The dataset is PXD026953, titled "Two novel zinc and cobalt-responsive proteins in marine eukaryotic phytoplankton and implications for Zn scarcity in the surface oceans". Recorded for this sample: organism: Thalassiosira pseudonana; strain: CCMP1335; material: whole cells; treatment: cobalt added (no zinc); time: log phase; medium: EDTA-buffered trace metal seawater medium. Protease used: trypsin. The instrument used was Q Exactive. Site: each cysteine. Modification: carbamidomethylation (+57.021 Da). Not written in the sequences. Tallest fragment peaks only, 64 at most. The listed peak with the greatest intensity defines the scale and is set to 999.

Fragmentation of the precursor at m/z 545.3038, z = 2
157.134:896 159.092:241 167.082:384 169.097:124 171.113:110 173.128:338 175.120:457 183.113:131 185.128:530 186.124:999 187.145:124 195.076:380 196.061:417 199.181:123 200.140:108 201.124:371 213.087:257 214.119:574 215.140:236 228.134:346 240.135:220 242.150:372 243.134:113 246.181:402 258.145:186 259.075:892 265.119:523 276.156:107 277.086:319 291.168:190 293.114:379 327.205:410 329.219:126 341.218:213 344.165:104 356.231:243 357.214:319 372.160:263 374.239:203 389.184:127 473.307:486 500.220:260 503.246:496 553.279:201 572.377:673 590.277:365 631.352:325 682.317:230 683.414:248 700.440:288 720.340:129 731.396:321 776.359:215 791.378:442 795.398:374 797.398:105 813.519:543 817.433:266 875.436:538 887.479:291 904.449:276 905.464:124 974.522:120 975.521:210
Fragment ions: y2 at 246.18; y3 at 374.24; y4 at 473.31; y5 at 572.38; y6 at 700.44; y7 at 813.52; b2 at 277.09; y3-H2O at 356.23; y3-NH3 at 357.21; y6-NH3 at 683.41; b2-CH4SO at 213.09; b2-H2O at 259.08; b3-H2O at 372.16; b4-H2O at 500.22; int QVV at 327.21; int LQV at 341.22; int M(+15.99)LQ at 389.18
Ranking:
  EM(+15.99)LQVVQVK (prob. 0.99)
Formula: C47H84N12O15S; Error: +2.8 ppm; Intensity explained: 30%; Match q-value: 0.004; Order taken from the database: E1-M2, V8-K9